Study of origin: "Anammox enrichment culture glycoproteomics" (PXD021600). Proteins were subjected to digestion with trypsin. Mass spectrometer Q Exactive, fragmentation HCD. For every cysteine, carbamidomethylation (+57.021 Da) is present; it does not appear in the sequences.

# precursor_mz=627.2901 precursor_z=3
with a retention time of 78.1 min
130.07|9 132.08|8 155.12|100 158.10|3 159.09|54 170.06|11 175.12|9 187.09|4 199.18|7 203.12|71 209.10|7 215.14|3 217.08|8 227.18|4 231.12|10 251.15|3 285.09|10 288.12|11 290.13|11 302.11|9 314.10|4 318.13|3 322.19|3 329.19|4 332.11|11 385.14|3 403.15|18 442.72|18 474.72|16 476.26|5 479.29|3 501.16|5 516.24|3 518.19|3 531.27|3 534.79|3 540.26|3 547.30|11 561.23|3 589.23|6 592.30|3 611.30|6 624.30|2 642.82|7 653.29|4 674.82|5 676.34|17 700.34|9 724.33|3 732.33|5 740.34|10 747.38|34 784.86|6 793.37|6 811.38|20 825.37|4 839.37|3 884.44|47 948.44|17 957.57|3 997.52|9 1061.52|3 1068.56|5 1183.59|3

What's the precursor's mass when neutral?
1878.848 Da [(m/z − 1.00728) × 3].

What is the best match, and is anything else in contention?
- VMWDTDAIHAEAFAM[Oxidation]R (secure, 99%)

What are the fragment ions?
mz,ion
159.09,imm. W
175.12,y1
203.12,a2
231.12,b2
288.12,internal TDA
314.10,internal DTD-H2O
322.19,internal AIH
329.19,y3-CH4SO
332.11,internal DTD
403.15,internal DTDA
442.72,y8-CH4SO 2+
474.72,y8 2+
476.26,y4-CH4SO
518.19,internal WDTD
531.27,y9 2+
540.26,y4
547.30,y5-CH4SO
592.30,y11-CH4SO 2+
611.30,y5
624.30,y11 2+
642.82,y12-CH4SO 2+
674.82,y12 2+
676.34,y6-CH4SO
700.34,y13-CH4SO 2+
732.33,y13 2+
740.34,y6
747.38,y7-CH4SO
793.37,y7-H2O
811.38,y7
825.37,y14 2+
884.44,y8-CH4SO
948.44,y8
997.52,y9-CH4SO
1061.52,y9
1068.56,y10-CH4SO
1183.59,y11-CH4SO